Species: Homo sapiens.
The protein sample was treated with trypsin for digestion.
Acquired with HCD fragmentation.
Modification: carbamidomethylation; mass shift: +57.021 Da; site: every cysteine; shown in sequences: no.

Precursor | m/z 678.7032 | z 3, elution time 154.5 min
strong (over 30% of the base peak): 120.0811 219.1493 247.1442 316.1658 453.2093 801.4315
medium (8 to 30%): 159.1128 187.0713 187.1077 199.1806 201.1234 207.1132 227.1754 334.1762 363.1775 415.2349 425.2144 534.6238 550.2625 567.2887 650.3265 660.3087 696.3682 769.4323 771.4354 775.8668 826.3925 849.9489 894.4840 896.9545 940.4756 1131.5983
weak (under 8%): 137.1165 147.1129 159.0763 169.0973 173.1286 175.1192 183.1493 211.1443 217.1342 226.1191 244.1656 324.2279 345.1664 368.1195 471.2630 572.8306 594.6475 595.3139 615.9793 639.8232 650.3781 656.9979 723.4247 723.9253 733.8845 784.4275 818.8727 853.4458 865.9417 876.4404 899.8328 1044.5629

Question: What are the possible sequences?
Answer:
- FVSVPIIM(+15.99)SSSVPEKIER (very high)

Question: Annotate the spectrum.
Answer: 120.0811: imm(F); 159.1128: internal VS-CO; 169.0973: internal VS-H2O; 175.1192: y1; 183.1493: internal PI-CO; 187.1077: internal VS; 199.1806: internal II-CO; 211.1443: internal PI; 219.1493: a2; 227.1754: internal II; 247.1442: b2; 316.1658: b3-H2O; 324.2279: internal PII; 334.1762: b3; 415.2349: b4-H2O; 471.2630: internal PIIM(+15.99); 639.8232: y11++; 696.3682: y12++; 769.4323: y14-CH4SO++; 771.4354: y6; 801.4315: y14++; 894.4840: y16++; 1044.5629: y9; 1131.5983: y10

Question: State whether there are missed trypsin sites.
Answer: Number missed: 1, directly after K15.